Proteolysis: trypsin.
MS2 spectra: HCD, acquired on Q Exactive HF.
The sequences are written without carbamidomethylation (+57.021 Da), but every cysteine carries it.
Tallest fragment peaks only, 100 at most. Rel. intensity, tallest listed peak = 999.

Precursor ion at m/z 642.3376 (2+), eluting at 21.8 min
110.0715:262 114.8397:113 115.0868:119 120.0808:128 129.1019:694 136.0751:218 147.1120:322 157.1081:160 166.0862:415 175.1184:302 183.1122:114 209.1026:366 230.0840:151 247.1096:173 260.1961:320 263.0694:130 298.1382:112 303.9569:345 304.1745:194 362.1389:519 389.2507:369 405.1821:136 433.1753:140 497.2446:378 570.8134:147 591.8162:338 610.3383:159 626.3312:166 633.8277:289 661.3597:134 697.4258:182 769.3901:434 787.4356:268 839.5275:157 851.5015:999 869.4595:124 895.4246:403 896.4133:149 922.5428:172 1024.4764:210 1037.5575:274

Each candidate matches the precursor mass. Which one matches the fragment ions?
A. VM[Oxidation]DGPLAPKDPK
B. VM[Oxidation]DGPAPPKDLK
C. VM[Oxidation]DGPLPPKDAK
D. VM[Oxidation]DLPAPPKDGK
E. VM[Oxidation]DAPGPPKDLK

(E)
The matched b and y ions number 5 for A, 8 for B, 5 for C, 5 for D and 10 for E.

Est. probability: 99%
Peak identities:
y1 147.1120
y2 260.1961
y6 697.4258
y8 851.5015
y9 922.5428
y10 1037.5575
b2 247.1096
b3 362.1389
b4 433.1753
b10 1024.4764
y1-H2O 129.1019
b2-CH4SO 183.1122
b3-CH4SO 298.1382
a4 405.1821
prec-CH4SO^2 610.3383
prec-NH3^2 633.8277